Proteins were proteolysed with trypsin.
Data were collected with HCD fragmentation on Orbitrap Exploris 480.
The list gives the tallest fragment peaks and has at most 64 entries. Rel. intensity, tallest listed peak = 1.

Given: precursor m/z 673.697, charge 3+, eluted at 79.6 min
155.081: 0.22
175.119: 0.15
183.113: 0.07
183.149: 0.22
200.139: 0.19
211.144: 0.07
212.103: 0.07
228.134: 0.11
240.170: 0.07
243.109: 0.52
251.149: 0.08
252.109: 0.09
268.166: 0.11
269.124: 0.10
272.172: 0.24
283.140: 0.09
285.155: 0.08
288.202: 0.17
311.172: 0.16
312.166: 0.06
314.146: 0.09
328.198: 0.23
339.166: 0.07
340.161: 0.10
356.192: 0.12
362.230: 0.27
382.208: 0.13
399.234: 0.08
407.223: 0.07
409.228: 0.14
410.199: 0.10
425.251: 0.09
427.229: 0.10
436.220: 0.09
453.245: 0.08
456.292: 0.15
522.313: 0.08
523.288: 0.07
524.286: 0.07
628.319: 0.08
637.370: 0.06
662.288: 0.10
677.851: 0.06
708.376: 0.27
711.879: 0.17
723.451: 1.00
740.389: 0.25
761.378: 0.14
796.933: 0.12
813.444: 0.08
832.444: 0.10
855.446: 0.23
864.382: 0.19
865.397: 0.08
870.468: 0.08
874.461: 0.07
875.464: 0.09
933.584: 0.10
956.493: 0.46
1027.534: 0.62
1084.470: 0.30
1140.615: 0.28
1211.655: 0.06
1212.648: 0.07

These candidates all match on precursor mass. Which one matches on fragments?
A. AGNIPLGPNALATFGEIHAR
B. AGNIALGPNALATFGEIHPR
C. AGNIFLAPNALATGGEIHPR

B, that is, AGNIALGPNALATFGEIHPR. Series b and y, matched ions: 5 for A, 18 for B and 9 for C.

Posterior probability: 0.99
Marked peaks:
y1	175.119
y2	272.172
y3	409.228
y4	522.313
y6	708.376
y7	855.446
y8	956.493
y9	1027.534
y10	1140.615
y11	1211.655
y13++	711.879
y14++	740.389
y15++	796.933
y16++	832.444
b3	243.109
b4	356.192
b5	427.229
b18++	874.461
b4-NH3	339.166
b5-NH3	410.199
b6-NH3	523.288
a4	328.198
a5	399.234
internal GP	155.081
internal NI-CO	200.139
internal PN	212.103
internal NI	228.134
internal IH	251.149
internal LGP	268.166
internal GPN	269.124
internal PNA	283.140
internal GNI	285.155
internal GPNA	340.161
internal LGPN	382.208
y11 13C	1212.648